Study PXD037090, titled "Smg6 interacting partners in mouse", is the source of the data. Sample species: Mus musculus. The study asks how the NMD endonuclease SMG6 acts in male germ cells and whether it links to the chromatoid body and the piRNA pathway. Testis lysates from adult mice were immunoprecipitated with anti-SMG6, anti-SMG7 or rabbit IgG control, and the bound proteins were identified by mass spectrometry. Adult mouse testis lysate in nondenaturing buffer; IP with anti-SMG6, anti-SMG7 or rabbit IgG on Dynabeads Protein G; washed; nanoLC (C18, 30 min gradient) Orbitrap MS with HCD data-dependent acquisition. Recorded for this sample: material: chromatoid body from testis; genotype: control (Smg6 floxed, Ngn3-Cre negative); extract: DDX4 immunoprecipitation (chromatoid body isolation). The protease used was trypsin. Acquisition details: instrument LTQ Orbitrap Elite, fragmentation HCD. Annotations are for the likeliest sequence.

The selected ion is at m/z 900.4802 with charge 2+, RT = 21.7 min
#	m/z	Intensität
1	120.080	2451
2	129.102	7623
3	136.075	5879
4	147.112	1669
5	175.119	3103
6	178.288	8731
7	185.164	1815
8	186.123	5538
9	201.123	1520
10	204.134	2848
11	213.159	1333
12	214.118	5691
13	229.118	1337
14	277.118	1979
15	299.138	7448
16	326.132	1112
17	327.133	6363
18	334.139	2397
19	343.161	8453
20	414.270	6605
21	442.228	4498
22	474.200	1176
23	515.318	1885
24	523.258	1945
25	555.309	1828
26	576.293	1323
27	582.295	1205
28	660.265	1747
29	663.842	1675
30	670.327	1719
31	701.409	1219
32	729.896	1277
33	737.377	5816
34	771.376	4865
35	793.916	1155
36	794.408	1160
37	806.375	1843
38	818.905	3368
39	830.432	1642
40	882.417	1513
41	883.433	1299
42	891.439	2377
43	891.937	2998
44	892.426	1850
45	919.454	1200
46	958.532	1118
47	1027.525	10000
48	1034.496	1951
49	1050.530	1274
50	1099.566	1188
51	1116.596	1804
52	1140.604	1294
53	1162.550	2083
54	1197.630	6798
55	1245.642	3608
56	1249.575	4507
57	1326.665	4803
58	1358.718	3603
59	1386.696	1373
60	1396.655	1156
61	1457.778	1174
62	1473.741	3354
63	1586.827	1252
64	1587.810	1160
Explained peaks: y1-H2O at 129.102, y1 at 147.112, a2 at 186.123, y2 at 204.134, b2 at 214.118, b3-NH3 at 326.132, b3 at 343.161, y4 at 414.270, b4 at 442.228, y5 at 515.318, b5 at 555.309, y6 at 701.409, b7 at 771.376, y14^2 at 793.916, b15-NH3^2 at 818.905, y7 at 830.432, y8 at 958.532, b10 at 1099.566, y10 at 1116.596, y11 at 1245.642, y12 at 1358.718, b12 at 1386.696, y13 at 1457.778, y14 at 1586.827
Rank 1: NVEVIESAKEWTPLGK
Confidence: 0.99
Mass error: -0.4 ppm; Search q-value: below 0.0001; Organism: Mus musculus; Neutral mass: 1798.946 Da